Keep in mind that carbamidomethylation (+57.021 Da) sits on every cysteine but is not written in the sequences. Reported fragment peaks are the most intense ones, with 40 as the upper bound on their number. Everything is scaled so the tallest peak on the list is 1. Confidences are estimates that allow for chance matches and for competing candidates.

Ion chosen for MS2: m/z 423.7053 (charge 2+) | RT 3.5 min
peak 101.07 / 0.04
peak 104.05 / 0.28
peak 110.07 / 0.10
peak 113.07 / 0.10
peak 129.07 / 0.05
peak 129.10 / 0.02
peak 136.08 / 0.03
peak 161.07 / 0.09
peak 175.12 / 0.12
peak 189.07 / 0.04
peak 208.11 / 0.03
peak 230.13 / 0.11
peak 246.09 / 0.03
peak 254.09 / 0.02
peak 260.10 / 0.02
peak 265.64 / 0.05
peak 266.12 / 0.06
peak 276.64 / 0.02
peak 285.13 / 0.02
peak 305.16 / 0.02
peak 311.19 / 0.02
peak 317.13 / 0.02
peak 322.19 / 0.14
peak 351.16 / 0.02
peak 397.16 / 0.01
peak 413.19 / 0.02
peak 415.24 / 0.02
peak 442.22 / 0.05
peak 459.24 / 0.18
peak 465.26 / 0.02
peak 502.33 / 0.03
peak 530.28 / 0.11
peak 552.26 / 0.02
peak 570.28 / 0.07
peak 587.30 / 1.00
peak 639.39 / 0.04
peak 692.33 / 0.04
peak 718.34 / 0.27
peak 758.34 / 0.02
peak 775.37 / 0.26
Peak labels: 175.12 [y1], 322.19 [y2], 459.24 [y3], 530.28 [y4], 265.64 [y4++], 587.30 [y5], 718.34 [y6], 775.37 [y7], 129.07 [b2], 260.10 [b3], 317.13 [b4], 305.16 [y2-NH3], 442.22 [y3-NH3], 570.28 [y5-NH3], 351.16 [y6-NH3++], 758.34 [y7-NH3], 101.07 [a2], 161.07 [internal GM-CO], 189.07 [internal GM], 246.09 [internal GMG], 266.12 [internal GAH], 285.13 [internal HF], 397.16 [internal MGAH], 413.19 [internal GAHF], 104.05 [imm(M)], 110.07 [imm(H)]
Interpretation: AGMGAHFR [firm]
PTMs: none
Molecular formula: C36H55N13O9S
Calculated mass: 845.3966 Da
Intensity explained: 85%
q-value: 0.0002

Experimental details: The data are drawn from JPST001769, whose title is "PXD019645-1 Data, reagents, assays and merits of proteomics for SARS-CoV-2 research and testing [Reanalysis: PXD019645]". Digested with trypsin. Which instrument? Orbitrap Fusion Lumos.